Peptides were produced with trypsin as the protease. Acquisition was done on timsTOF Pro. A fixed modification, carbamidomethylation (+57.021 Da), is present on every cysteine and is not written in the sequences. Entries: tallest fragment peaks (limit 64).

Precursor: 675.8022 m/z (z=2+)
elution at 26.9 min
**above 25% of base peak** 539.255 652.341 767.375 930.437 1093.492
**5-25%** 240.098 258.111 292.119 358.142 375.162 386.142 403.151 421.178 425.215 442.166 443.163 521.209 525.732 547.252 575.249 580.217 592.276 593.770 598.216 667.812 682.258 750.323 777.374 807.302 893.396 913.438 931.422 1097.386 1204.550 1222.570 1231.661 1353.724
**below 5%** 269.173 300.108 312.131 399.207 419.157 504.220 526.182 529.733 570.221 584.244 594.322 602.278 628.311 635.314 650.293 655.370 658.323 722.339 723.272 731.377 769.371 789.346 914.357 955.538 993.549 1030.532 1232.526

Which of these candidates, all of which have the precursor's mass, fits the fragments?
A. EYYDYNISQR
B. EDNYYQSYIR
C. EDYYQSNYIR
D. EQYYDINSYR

D, which is EQYYDINSYR. Compare the matched b and y ions: 0 for A, 0 for B, 1 for C and 10 for D.

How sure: secure, 99%
Fragment matches: 240.098 = b_2-H2O | 258.111 = b_2 | 421.178 = b_3 | 425.215 = y_3 | 442.166 = int YYD | 539.255 = y_4 | 547.252 = y_8++ | 570.221 = int QYYD | 584.244 = b_4 | 602.278 = y_9-H2O++ | 635.314 = y_5-NH3 | 652.341 = y_5 | 767.375 = y_6 | 930.437 = y_7 | 1093.492 = y_8 | 1204.550 = y_9-NH3